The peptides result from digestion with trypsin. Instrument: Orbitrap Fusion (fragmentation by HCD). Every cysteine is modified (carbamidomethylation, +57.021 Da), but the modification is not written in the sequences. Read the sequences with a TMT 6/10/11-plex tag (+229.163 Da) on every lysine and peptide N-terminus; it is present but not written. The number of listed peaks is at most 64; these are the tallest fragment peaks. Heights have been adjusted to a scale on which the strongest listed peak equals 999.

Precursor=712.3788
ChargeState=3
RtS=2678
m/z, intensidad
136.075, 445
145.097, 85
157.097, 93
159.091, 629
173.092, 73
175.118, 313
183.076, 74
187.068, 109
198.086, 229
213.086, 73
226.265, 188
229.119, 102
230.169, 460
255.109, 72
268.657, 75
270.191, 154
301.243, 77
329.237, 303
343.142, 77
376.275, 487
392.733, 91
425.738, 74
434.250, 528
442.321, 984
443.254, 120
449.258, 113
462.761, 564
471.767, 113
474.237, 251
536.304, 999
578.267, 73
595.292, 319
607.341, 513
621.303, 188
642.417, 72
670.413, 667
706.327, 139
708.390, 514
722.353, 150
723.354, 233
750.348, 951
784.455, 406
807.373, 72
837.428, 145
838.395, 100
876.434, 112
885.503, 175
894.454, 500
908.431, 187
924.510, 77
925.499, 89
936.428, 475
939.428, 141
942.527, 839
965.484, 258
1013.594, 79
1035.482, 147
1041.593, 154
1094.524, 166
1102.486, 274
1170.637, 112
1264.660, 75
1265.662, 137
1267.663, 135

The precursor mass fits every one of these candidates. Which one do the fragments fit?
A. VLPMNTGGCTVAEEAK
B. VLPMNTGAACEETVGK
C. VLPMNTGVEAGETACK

C, that is, VLPMNTGVEAGETACK. Matched b and y ions stand at 7 for A, 7 for B and 17 for C.

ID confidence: very strong
Fragment assignments: 145.097 internal TA-28 | 157.097 internal GV | 173.092 internal TA | 229.119 internal VE | 230.169 intact tag | 268.657 y(2)^2 | 301.243 a(1) | 329.237 b(1) | 343.142 internal PMN | 376.275 y(1) | 442.321 b(2) | 536.304 y(2) | 607.341 y(3) | 642.417 a(4) | 670.413 b(4) | 708.390 y(4) | 784.455 b(5) | 837.428 y(5) | 838.395 y(14)-18^2 | 876.434 y(6)-18 | 885.503 b(6) | 894.454 y(6) | 924.510 b(7)-18 | 925.499 b(7)-17 | 942.527 b(7) | 965.484 y(7) | 1013.594 a(8) | 1041.593 b(8) | 1094.524 y(8) | 1170.637 b(9)